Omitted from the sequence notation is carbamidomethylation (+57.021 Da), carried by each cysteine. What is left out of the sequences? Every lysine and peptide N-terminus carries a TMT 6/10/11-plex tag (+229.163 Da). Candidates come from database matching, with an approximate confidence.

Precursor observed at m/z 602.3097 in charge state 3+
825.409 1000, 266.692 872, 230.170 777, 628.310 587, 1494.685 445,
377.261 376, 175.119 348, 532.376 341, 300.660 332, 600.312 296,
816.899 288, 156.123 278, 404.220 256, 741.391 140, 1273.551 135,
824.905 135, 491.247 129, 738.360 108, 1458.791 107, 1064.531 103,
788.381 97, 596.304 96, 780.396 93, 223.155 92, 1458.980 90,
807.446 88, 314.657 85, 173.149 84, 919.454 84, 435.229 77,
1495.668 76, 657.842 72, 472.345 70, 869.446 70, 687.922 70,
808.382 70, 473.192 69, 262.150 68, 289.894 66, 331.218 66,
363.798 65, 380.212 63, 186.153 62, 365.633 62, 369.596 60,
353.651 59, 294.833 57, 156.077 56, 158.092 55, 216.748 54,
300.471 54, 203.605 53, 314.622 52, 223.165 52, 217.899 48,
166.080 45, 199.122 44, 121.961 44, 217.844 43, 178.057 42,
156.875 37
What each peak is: 175.119 (y1), 532.376 (y2), 266.692 (y2++), 404.220 (y4++), 1064.531 (y6), 657.842 (y8++), 331.218 (b1), 491.247 (b2), 628.310 (b3), 314.657 (b3++), 741.391 (b4), 869.446 (b5), 435.229 (b5++), 1273.551 (b8), 158.092 (y1-NH3), 919.454 (y5-NH3), 600.312 (a3), 596.304 (parent-H2O+++), 230.170 (whole tag)
Peptide call: TCHIQECDKR (high)
Molecular formula: C68[13C]8H127N21[15N]2O23S2; Calculated mass: 1803.9126 Da; Precursor error: -2.9 ppm; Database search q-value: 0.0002; From protein: Thrombospondin-1 (THBS1, P07996); Precursor neutral mass: 1803.907 Da

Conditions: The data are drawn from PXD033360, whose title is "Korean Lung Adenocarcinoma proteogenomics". The sample material stems from Homo sapiens. Conditions of this sample: material: lung tissue; clinical group: never-smoker lung adenocarcinoma without EGFR or ALK alteration; extract: tryptic peptides, high-pH reversed-phase fraction, global proteome; fraction: 9. Proteins were digested with trypsin. Peptides were fragmented with HCD and the spectra were recorded on Q Exactive.